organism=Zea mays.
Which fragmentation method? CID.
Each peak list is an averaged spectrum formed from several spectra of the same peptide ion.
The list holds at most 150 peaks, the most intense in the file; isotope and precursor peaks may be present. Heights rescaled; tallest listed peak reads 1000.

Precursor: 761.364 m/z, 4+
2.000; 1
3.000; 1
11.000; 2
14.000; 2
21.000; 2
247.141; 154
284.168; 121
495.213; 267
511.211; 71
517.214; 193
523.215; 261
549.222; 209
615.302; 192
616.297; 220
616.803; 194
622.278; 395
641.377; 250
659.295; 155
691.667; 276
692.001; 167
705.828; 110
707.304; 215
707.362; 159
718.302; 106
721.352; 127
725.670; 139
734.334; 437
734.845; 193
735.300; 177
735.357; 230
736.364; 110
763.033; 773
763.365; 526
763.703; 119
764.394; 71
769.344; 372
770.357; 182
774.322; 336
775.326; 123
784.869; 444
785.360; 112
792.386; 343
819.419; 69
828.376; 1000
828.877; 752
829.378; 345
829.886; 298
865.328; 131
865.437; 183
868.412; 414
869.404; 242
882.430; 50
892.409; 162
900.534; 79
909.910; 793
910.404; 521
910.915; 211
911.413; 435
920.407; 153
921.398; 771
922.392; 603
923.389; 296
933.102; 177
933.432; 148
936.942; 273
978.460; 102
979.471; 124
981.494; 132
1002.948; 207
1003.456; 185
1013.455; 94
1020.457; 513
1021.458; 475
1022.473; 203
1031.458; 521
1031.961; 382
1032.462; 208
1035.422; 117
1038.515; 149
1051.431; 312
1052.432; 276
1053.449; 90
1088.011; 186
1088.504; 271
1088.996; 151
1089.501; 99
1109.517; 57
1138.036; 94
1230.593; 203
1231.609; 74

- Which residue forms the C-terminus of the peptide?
  Lysine, written K.

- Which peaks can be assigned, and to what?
  m/z 247.141: b2
m/z 284.168: y2
m/z 523.215: internal-PDFY
m/z 622.278: internal-PDFYV
m/z 641.377: y5
m/z 705.828: y12^2
m/z 725.670: y19^3
m/z 734.334: y13^2
m/z 734.845: y13^2 iso1
m/z 735.357: internal-PDFYVL
m/z 736.364: internal-PDFYVL iso1
m/z 769.344: b6
m/z 770.357: b6 iso1
m/z 784.869: y14^2
m/z 785.360: y14^2 iso1
m/z 828.376: y15^2
m/z 828.877: y15^2 iso1
m/z 829.378: y15^2 iso2
m/z 829.886: y15^2 iso3
m/z 868.412: b7
m/z 869.404: b7 iso1
m/z 909.910: y16^2
m/z 910.404: y16^2 iso1
m/z 910.915: y16^2 iso2
m/z 911.413: y16^2 iso3
m/z 981.494: b8
m/z 1002.948: y17^2
m/z 1003.456: y17^2 iso1
m/z 1031.458: y18^2
m/z 1031.961: y18^2 iso1
m/z 1032.462: y18^2 iso2
m/z 1038.515: b9
m/z 1109.517: y9

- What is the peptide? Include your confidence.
  VFPDFYVLGWYSTGSDVHDTDMLIHK, probability 0.99

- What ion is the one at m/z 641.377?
  You are looking at y5 at m/z 641.377, which corresponds to the last 5 residues (MLIHK), charge 1+.

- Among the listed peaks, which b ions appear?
  b2, b6, b7, b8 and b9.